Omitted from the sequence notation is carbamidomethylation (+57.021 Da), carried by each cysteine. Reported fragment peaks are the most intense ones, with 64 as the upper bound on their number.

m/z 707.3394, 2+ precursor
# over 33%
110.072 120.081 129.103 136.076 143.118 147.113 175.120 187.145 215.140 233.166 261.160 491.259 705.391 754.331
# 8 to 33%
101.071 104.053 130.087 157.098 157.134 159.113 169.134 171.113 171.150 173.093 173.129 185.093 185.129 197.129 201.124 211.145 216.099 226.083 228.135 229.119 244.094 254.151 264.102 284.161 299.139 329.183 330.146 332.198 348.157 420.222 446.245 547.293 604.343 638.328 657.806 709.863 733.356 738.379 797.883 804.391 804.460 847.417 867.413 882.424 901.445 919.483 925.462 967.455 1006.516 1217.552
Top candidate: VPSYYAADTPAMK
Est. probability: 99%
Not ruled out: none
Modified residues: none
Explained peaks:
y1 147.113
y4 446.245
y5 547.293
y7 733.356
y8 804.391
y9 967.455
y11 1217.552
y12^2 657.806
b2 197.129
b3 284.161
y1-H2O 129.103
y1-NH3 130.087
a2 169.134
PSY-H2O internal 330.146
PSY internal 348.157
immonium M 104.053
immonium Y 136.076

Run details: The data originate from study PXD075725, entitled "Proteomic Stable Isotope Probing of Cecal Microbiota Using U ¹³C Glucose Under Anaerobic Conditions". Experimental condition: organism: mouse cecal microbiota; treatment: 100% U-13C glucose labelling; medium: deoxygenated M9 medium with 0.3 g/L sodium thioglycolate; setting: anaerobic incubation. The enzyme used for digestion was trypsin. Note that the data were acquired on Orbitrap Fusion Lumos with HCD fragmentation.